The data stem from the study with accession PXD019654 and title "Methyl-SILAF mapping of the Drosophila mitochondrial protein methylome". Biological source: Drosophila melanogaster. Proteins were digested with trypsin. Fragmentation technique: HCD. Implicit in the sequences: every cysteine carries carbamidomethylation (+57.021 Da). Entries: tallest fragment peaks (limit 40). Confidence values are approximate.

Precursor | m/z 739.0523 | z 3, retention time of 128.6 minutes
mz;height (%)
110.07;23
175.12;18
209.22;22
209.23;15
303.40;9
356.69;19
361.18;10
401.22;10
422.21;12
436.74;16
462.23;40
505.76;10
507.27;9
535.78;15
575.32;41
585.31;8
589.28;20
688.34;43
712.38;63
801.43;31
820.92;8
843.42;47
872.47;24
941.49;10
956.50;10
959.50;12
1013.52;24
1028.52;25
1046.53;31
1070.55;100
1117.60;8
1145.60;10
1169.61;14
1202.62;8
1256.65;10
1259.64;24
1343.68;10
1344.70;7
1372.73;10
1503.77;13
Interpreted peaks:
y1	175.12
y3	361.18
y4	462.23
y5	575.32
y6	712.38
y6²⁺	356.69
y7	843.42
y7²⁺	422.21
y8	956.50
y9	1013.52
y9²⁺	507.27
y10	1070.55
y10²⁺	535.78
y11	1169.61
y11²⁺	585.31
y12	1256.65
y13	1343.68
b5	589.28
b6	688.34
b7	801.43
b7²⁺	401.22
b8	872.47
b8²⁺	436.74
b9	959.50
b10	1046.53
b11	1145.60
b12	1202.62
b13	1259.64
b14	1372.73
b15	1503.77
b16²⁺	820.92
b9-H2O	941.49
b10-H2O	1028.52
a11	1117.60
imm. H	110.07
Top candidate: RPGYDVIASSVGGLMHITGER [very strong, 99%]
Modified residues: none; Formula: C95H155N29O30S; Theoretical neutral mass: 2214.1215 Da; Precursor mass error: +6.1 ppm; Intensity explained: 93%; Backbone bonds with an ion: 15 of 20; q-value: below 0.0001; From protein: LP04613p (Dmel\CG10877, Q9VDL4); Location: 180-200; Precursor neutral mass: 2214.135 Da